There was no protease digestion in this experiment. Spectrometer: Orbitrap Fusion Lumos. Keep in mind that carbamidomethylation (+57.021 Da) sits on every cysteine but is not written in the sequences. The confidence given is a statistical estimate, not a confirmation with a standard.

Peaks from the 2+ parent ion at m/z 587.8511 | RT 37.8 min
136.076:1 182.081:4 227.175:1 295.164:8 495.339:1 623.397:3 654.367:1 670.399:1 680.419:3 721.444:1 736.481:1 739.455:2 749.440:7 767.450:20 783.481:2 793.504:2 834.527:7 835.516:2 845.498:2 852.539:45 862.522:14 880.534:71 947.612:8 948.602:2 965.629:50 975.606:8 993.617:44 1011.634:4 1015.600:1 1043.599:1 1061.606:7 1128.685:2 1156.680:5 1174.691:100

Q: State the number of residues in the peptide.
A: Residues: 10.

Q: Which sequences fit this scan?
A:
- LPRKQGSILY [99%]

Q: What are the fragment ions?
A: 136.076 = imm. Y, 182.081 = y_1, 227.175 = int(IL), 295.164 = y_2, 495.339 = b_4, 623.397 = b_5, 654.367 = int(PRKQGS), 680.419 = b_6, 739.455 = a_7, 749.440 = b_7-H2O, 767.450 = b_7, 852.539 = a_8, 862.522 = b_8-H2O, 880.534 = b_8, 965.629 = a_9, 975.606 = b_9-H2O, 993.617 = b_9, 1043.599 = y_9-H2O, 1061.606 = y_9, 1174.691 = parent

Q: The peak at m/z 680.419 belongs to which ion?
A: m/z 680.419 is identified as b_6, representing the first 6 residues (LPRKQG), charge 1+.

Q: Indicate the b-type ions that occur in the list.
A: b4, b5, b6, b7, b8 and b9.

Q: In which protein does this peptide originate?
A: ATP-dependent DNA/RNA helicase DHX36 (DHX36, Q9H2U1, Homo sapiens), residues 300 to 309.

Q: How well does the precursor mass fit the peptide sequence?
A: With a calculated m/z of 587.8508, the error comes to +0.6 ppm.